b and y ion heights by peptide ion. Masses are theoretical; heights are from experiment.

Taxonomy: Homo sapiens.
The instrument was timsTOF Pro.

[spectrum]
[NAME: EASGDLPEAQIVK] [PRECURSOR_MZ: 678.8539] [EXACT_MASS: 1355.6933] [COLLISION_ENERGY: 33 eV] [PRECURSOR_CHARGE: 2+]
# m/z Relative label
246.181 32 y2
345.140 19 b4
359.265 19 y3
460.167 19 b5
487.324 26 y4
558.361 19 y5
573.251 10 b6
687.404 39 y6
784.456 100 y7
897.540 23 y8
1069.589 6 y10
1111.527 8 b11
1156.621 6 y11

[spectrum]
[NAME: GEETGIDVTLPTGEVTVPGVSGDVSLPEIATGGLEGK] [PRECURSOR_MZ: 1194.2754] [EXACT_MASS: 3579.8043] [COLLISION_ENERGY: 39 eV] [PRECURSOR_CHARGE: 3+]
# m/z Relative label
333.177 64 y3
417.162 75 b4
446.261 52 y4
536.288 100 y11++
560.304 35 y6
587.267 25 b6
592.830 95 y12++
661.352 56 y7
685.880 73 y14++
702.294 57 b7
732.389 28 y8
771.904 87 y16++
801.362 71 b8
815.420 76 y17++
902.410 38 b9
941.991 45 y20++
991.526 86 y21++
1015.494 39 b10
1042.050 54 y22++
1071.568 36 y11
1091.584 56 y23++
1112.547 81 b11
1184.616 40 y25++
1271.684 54 y13
1283.666 48 y27++
1498.727 41 b15
1599.775 53 b16
1629.833 17 y17
1698.843 7 b17

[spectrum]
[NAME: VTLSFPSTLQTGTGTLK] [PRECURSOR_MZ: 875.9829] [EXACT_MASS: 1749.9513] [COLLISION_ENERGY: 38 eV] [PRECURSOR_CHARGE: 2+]
# m/z Relative label
260.197 38 y2
314.207 24 b3
401.239 51 b4
418.266 40 y4
519.314 38 y5
548.308 100 b5
576.335 32 y6
645.361 25 b6
677.383 35 y7
732.393 21 b7
805.441 48 y8
833.440 4 b8
918.525 53 y9
946.524 38 b9
1019.573 53 y10
1074.583 35 b10
1106.605 39 y11
1203.658 38 y12
1350.726 27 y13
1437.758 22 y14

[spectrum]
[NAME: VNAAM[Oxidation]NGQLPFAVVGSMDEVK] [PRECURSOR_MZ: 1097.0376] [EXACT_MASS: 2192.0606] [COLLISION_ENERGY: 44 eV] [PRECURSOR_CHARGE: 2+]
# m/z Relative label
503.228 98 b5
674.293 47 b7
708.323 55 y6
765.345 66 y7
802.351 100 b8
864.413 34 y8
915.435 71 b9
963.482 27 y9
1034.519 31 y10
1278.640 54 y12

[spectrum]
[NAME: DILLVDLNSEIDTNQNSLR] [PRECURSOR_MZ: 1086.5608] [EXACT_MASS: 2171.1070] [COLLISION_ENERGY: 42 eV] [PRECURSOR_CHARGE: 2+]
# m/z Relative label
229.118 91 b2
342.202 72 b3
375.235 16 y3
455.286 50 b4
489.278 100 y4
554.355 68 b5
617.337 59 y5
669.382 86 b6
731.379 55 y6
782.466 53 b7
832.427 65 y7
947.454 57 y8
983.541 23 b9
1112.583 25 b10
1276.613 33 y11
1390.656 55 y12
1441.742 51 b13

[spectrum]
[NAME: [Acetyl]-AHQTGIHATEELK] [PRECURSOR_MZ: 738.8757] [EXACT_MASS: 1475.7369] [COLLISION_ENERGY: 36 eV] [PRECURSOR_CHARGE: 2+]
# m/z Relative label
251.114 86 b2
260.197 72 y2
379.172 100 b3
389.239 51 y3
480.220 44 b4
518.282 52 y4
537.242 23 b5
619.330 16 y5
650.326 56 b6
690.367 43 y6
787.385 37 b7
827.426 39 y7
858.422 36 b8
940.510 40 y8
959.469 25 b9
997.531 21 y9
1088.512 5 b10
1098.579 34 y10
1217.555 30 b11
1226.638 25 y11

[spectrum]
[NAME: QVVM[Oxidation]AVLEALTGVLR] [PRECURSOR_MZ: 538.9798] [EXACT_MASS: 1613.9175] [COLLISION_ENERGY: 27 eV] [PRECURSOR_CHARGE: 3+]
# m/z Relative label
327.203 100 b3
444.293 13 y4
474.238 38 b4
545.275 60 b5
545.341 60 y5
644.344 75 b6
658.425 39 y6
729.462 58 y7
858.504 51 y8
886.470 68 b8
957.507 40 b9
971.588 47 y9

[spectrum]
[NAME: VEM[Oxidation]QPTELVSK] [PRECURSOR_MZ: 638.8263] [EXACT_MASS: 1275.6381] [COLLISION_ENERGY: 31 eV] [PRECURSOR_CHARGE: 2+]
# m/z Relative label
229.118 36 b2
234.145 37 y2
333.213 48 y3
376.154 84 b3
446.297 61 y4
504.212 39 b4
575.340 40 y5
601.265 40 b5
676.388 57 y6
702.313 8 b6
773.440 100 y7
831.355 13 b7
901.499 30 y8
944.439 32 b8
1043.508 43 b9
1048.534 66 y9
1177.577 11 y10

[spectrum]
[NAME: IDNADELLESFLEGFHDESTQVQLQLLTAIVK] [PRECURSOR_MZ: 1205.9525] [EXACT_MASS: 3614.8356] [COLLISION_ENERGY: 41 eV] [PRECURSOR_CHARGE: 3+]
# m/z Relative label
343.161 85 b3
359.265 100 y3
658.268 54 b6
885.577 50 y8
962.031 67 y17++
998.661 39 y9
1064.076 97 y19++
1132.005 84 b20++